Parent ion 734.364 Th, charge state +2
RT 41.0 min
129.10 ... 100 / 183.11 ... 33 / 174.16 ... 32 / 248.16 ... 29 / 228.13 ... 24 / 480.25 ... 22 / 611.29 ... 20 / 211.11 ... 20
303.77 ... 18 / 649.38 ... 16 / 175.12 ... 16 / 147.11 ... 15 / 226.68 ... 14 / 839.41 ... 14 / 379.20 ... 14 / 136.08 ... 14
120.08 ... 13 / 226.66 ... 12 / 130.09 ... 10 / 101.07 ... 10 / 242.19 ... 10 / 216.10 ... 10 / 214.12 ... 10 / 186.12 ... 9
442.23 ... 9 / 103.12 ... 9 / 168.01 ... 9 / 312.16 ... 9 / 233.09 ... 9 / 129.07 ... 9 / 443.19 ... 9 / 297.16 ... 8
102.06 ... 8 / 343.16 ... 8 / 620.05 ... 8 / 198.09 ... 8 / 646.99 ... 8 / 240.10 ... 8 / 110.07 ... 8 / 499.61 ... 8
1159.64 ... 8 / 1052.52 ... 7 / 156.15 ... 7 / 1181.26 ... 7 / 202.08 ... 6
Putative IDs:
#1 LNSTNVEVMTMTK [99%]
Theoretical neutral mass: 1466.7109 Da; Intensity explained: 46%; Cleavages seen: 8 of 12; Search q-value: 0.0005; Species: Drosophila melanogaster
Assigned peaks:
ion	m/z
y_1-H2O	129.10
y_2	248.16
b_2	228.13
y_4	480.25
y_5	611.29
b_2-NH3	211.11
y_1	147.11
y_7	839.41
y_3	379.20
y_1-NH3	130.09
b_3-H2O	297.16
immonium E	102.06
internal NVE	343.16
y_9	1052.52

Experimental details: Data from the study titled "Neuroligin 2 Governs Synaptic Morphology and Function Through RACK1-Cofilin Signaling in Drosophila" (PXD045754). The sample was prepared from Drosophila melanogaster. Enzyme: trypsin. Fragmentation was carried out by HCD, with Q Exactive as the instrument.